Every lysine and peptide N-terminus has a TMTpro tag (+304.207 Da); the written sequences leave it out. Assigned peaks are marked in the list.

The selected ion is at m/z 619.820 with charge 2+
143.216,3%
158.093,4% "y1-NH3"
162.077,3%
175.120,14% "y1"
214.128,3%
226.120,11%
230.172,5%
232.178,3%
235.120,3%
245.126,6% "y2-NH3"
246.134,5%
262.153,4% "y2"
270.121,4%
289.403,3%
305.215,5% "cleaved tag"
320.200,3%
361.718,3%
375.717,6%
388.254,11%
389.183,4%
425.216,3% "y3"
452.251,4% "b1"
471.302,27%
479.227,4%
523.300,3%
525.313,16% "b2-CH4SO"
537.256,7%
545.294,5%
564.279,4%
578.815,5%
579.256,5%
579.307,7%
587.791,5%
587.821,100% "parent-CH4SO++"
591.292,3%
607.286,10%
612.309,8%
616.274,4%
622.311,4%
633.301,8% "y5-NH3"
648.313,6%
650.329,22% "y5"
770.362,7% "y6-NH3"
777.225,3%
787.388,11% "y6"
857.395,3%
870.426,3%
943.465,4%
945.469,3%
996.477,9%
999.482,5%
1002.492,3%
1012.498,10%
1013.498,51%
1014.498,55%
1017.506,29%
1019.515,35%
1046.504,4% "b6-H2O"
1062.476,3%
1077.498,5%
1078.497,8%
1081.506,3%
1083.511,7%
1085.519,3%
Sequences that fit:
  M(+15.99)HPQYSR: high, 90%
Mods: oxidation on M1; Formula: C47[13C]7H84N14[15N]2O15S; Calculated monoisotopic mass: 1237.6198 Da; Intensity explained: 33%; Bonds covered: 5 of 6; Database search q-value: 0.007; From protein: Hexokinase-1 (Hk1, P17710); Residues: 475-481; Organism: Mus musculus; Neutral mass: 1237.625 Da

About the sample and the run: Source organism: Mus musculus. The study examines how protein solubility changes in the mouse hippocampus during aging, profiling soluble and insoluble protein fractions. Samples from different ages and fractions were labelled with 18-plex TMT, pooled, and fractionated by basic pH reverse phase chromatography, so each run holds all conditions. Recorded for this sample: run type: fraction series; material: hippocampus; fraction: 40. Protease used: trypsin. Acquired on Orbitrap Exploris 480 with HCD.